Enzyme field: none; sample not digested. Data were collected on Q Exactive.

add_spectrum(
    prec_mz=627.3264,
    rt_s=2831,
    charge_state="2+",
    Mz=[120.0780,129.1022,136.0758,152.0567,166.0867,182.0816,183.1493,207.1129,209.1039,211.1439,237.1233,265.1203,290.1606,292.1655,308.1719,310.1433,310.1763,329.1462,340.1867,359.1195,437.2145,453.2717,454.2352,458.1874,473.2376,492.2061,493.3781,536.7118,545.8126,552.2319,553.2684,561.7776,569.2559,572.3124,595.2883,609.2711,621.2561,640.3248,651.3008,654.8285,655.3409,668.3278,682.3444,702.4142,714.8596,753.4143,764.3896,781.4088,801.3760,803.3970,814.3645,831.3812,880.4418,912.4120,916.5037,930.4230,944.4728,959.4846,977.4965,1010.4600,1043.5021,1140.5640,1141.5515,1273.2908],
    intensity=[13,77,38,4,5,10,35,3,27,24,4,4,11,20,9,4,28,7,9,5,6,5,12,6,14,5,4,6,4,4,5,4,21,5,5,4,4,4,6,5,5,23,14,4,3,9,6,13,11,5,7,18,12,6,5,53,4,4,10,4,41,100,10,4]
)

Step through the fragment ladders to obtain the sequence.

Precursor at m/z 627.3264 and 2+, hence neutral mass 1252.638 Da.

The y series is read from the C-terminus and starts from water plus a proton (19.018):
y1 182.0816: +163.0638 = Y
y2 310.1763: +128.0947 = K
y3 473.2376: +163.0613 = Y
y4 572.3124: +99.0748 = V
y6 801.3760: +229.0636 = a gap that fits D + N (order open)
y7 930.4230: +129.0470 = E
y8 1043.5021: +113.0791 = L/I
y9 1140.5640: +97.0619 = P
Subtract the last y ion from the whole peptide (MH+): 113.08 = L/I

The b series is read from the N-terminus and starts from a proton (1.007):
b2 211.1439: +210.1366 = a gap that fits L/I + P (order open)
b4 453.2717: +242.1278 = a gap that fits E + L/I, or K + N (order open)
b6 682.3444: +229.0727 = a gap that fits D + N (order open)
b7 781.4088: +99.0644 = V
b8 944.4728: +163.0640 = Y
Spacing between the final b ion and MH+ minus water: 291.16 = a gap that fits K + Y (order open)

That gives LPLE(229.0727 Da)VYKY; these steps do not settle the rest. Leu and Ile weigh the same, so both are written L.

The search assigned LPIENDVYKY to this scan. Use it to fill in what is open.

The gap of 229.0727 is ND, calculated 229.070.
Calculated mass 1252.634 Da; observed 1252.638 Da.

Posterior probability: 0.99
Ion assignments: 136.0758 (imm Y), 182.0816 (y1), 183.1493 (a2), 211.1439 (b2), 292.1655 (y2-18), 310.1763 (y2), 329.1462 (internal NDV), 340.1867 (internal PIE), 359.1195 (internal END), 453.2717 (b4), 458.1874 (internal ENDV), 473.2376 (y3), 492.2061 (internal NDVY), 561.7776 (y9-18^2+), 569.2559 (internal PIEND), 572.3124 (y4), 668.3278 (internal PIENDV), 682.3444 (b6), 753.4143 (a7), 764.3896 (b7-17), 781.4088 (b7), 801.3760 (y6), 912.4120 (y7-18), 930.4230 (y7), 944.4728 (b8), 1043.5021 (y8), 1140.5640 (y9)